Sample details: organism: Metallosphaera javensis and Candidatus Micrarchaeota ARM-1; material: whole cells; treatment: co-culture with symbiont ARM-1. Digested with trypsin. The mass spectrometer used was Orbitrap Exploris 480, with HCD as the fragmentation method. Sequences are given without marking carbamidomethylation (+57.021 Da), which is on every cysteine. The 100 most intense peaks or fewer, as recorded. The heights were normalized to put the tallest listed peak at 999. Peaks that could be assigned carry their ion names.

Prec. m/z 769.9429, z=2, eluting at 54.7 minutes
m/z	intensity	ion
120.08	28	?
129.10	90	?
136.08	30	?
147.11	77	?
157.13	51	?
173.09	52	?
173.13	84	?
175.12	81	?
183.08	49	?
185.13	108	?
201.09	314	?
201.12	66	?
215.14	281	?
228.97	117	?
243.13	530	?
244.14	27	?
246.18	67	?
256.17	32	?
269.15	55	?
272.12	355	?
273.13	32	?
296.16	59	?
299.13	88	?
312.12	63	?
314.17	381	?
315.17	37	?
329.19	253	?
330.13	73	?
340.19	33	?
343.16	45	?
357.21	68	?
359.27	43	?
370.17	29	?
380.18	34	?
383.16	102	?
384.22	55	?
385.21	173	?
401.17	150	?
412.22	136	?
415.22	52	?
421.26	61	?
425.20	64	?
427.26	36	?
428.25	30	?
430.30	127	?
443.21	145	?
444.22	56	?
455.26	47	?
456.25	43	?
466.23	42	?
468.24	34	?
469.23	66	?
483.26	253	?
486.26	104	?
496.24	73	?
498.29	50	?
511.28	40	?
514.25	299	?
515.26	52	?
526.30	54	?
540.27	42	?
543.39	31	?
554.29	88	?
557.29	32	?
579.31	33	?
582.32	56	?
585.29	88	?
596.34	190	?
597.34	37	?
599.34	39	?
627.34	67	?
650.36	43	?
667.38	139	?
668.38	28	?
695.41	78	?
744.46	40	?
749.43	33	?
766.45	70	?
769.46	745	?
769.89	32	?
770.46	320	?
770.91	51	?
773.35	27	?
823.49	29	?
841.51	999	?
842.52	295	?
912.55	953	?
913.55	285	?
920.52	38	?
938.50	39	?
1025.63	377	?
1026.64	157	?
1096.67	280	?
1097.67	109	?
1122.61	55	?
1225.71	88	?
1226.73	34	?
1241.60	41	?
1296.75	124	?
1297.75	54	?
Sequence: unidentified
Neutral mass: 1537.871 Da